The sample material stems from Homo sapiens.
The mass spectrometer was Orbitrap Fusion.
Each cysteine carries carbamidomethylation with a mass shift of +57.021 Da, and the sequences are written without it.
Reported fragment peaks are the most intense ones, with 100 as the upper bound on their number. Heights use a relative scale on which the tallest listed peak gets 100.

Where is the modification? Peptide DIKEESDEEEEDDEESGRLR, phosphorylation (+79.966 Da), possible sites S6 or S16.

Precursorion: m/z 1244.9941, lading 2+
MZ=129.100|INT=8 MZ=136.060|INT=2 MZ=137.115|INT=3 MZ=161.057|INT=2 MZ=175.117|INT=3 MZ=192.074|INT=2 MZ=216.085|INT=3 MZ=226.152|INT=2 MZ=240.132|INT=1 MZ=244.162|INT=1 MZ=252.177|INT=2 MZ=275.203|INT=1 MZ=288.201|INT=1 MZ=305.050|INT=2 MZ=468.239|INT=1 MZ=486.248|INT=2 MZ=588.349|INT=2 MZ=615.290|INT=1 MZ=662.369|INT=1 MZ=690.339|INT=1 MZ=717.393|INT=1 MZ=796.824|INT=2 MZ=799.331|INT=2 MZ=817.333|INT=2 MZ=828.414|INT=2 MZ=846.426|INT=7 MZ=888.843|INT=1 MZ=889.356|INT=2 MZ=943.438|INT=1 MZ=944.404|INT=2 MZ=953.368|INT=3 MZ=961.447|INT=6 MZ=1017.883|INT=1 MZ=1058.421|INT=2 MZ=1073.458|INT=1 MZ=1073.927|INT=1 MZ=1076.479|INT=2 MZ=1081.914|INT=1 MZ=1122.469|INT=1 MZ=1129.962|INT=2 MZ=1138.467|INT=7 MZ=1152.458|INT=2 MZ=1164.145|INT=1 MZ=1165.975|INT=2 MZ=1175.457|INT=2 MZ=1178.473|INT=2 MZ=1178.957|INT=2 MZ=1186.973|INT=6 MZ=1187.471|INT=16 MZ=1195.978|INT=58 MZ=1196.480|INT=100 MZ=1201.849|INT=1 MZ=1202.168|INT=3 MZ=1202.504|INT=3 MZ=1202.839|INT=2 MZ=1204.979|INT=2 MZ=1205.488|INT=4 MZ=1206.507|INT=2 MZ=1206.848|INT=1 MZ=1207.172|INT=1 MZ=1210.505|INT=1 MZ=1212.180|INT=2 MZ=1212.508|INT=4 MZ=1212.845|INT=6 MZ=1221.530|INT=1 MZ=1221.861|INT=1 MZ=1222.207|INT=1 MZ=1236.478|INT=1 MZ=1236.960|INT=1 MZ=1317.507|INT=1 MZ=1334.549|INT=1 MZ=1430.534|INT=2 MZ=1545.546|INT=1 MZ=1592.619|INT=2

S6 accounts for y5 at 588.349, y7 at 846.426 and y8 at 961.447, which S16 cannot do. DIKEES[+79.9663]DEEEEDDEESGRLR, with S6 as the site.

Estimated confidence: very high, 99%
Identified fragments:
175.117: y1
288.201: y2
468.239: b4-H2O
486.248: b4
588.349: y5
615.290: b5
717.393: y6
796.824: y13++
799.331: b7-H3PO4
828.414: y7-H2O
846.426: y7
888.843: y15-H3PO4++
889.356: y15-H3PO4++ 13C
943.438: y8-H2O
944.404: y8-NH3
953.368: y16-H3PO4++
961.447: y8
1017.883: y17-H3PO4++
1076.479: y9
1081.914: y18-H3PO4++
1138.467: y19-H3PO4++
1178.473: y19-H2O++
1178.957: y19-NH3++
1187.471: y19++
1195.978: prec-H3PO4++
1196.480: prec-H3PO4++ 13C
1236.478: prec-NH3++
1236.960: prec-NH3++ 13C
1317.507: y11-NH3
1334.549: y11
1430.534: b12-H3PO4
1545.546: b13-H3PO4
1592.619: y13